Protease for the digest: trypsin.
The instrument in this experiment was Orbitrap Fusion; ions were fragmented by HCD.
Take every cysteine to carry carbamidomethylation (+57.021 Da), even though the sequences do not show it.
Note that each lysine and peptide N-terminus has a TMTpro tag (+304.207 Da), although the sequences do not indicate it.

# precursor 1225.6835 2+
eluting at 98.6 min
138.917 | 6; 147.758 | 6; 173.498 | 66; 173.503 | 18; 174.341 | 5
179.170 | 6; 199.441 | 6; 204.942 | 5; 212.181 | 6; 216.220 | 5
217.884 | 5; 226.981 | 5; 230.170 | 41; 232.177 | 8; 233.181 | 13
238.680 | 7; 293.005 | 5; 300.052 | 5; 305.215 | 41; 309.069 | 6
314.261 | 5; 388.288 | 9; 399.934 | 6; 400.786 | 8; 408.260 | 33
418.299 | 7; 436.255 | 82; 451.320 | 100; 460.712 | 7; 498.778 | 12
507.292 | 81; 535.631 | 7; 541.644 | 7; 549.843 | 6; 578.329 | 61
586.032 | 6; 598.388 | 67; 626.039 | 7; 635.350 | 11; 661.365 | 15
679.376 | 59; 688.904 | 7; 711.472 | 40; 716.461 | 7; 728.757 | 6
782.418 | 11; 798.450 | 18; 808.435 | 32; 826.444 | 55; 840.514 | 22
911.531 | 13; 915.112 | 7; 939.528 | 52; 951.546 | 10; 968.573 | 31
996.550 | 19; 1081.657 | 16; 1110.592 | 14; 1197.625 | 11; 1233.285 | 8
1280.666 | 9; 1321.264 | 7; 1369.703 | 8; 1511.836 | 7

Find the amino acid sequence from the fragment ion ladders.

Converting the precursor at m/z 1225.6835 (2+) to neutral mass gives 2449.352 Da.

The y-ion series, read from the C-terminus, with a start of 19.018 (water plus a proton):
y1 451.320: +432.302 = K(+304.21)
y2 598.388: +147.068 = F
y3 711.472: +113.084 = L/I
y4 840.514: +129.042 = E
y5 968.573: +128.059 = Q
y6 1081.657: +113.084 = L/I
y? 1511.836: +430.179 = a stretch of undetermined residues
MH+ exceeds the last y ion by 938.52, corresponding to a stretch of undetermined residues

b ladder as read from the N-terminus, with a proton (1.007) as the base:
b1 436.255: +435.248 = M with the terminal +304.21
b2 507.292: +71.037 = A
b3 578.329: +71.037 = A
b4 679.376: +101.047 = T
b5 826.444: +147.068 = F
b6 939.528: +113.084 = L/I
b7 996.550: +57.022 = G
b8 1110.592: +114.042 = N
b9 1197.625: +87.033 = S
b11 1369.703: +172.078 = tentatively A + T, order unknown

Sequence with mass gaps: MAATFLGNS<gap 172.078>LQELFK. Leu and Ile weigh the same, so both are written L.

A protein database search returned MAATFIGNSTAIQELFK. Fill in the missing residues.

TA accounts for the 172.078 gap (calc. 172.085).
Calculated mass 2449.354 Da; observed 2449.352 Da.

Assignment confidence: 99%
Assigned peaks:
ion	m/z
y1	451.320
y2	598.388
y3	711.472
y4	840.514
y5	968.573
y6	1081.657
y11	1511.836
b1	436.255
b2	507.292
b3	578.329
b4	679.376
b5	826.444
b6	939.528
b7	996.550
b8	1110.592
b9	1197.625
b11	1369.703
y5-NH3	951.546
b4-H2O	661.365
b5-H2O	808.435
b10-H2O	1280.666
a1	408.260
a5	798.450
a6	911.531
cleaved tag	305.215